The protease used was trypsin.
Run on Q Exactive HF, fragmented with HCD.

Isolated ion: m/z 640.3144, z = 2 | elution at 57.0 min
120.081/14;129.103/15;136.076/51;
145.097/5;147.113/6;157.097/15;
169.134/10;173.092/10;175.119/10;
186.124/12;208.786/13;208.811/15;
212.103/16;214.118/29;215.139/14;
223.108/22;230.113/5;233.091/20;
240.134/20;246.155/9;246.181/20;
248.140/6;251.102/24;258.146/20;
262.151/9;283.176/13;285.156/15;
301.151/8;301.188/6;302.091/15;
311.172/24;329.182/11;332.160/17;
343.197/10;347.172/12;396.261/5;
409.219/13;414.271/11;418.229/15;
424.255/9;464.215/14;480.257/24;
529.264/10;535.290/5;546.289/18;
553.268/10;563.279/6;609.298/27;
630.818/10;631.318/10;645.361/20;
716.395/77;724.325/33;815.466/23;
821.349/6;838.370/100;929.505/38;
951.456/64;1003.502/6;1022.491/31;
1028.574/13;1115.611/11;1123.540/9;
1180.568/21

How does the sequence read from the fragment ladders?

The precursor ion (m/z 640.3144, charge 2+) has a neutral mass of 1278.614 Da.

y series read C-terminus first; origin at water plus a proton (19.018):
y1 175.119: +156.101 = R
y2 262.151: +87.032 = S
y3 409.219: +147.068 = F
y4 480.257: +71.038 = A
y5 609.298: +129.041 = E
y6 724.325: +115.027 = D
y7 838.370: +114.045 = N
y8 951.456: +113.086 = L/I
y9 1022.491: +71.035 = A
y10 1123.540: +101.049 = T
y11 1180.568: +57.028 = G
Delta mass, final y ion to intact peptide (MH+): 99.05 = V

In the b series, reading runs from the N-terminus and begins at a proton (1.007):
b? 157.097: +156.090 = tentatively R, or G + V, order unknown
b? 258.146: +101.049 = T
b? 329.182: +71.036 = A

Record: peptide VGTALNDEAFSR, matched; mass 1278.620 Da, calculated. These steps cannot tell L from I.

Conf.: 0.99
Matched peaks: y7+ (838.370), y8+ (951.456), y6+ (724.325), y9+ (1022.491), y5+ (609.298), b4-H2O+ (311.172), y4+ (480.257), y11+ (1180.568), b3-H2O+ (240.134), b3+ (258.146), int GTA-H2O (212.103), a2+ (129.103), b2+ (157.097), immonium F (120.081), y3+ (409.219), b4+ (329.182), y10-H2O++ (553.268), precursor-H2O++ (631.318), int GTAL (343.197), y1+ (175.119), int TA (173.092), y10+ (1123.540), b5-H2O+ (424.255), y2+ (262.151), y7-NH3+ (821.349), a4+ (301.188), int TA-CO (145.097), int GTA (230.113)
Another precursor seems to contribute: YSVNVAVQGDVK (2+), giving y1+ (147.113), y2+ (246.181), b2+ (251.102), y4+ (418.229), b4+ (464.215), y5+ (546.289), b5+ (563.279), y6+ (645.361), y7+ (716.395), y8+ (815.466), y9+ (929.505), y10+ (1028.574), y11+ (1115.611)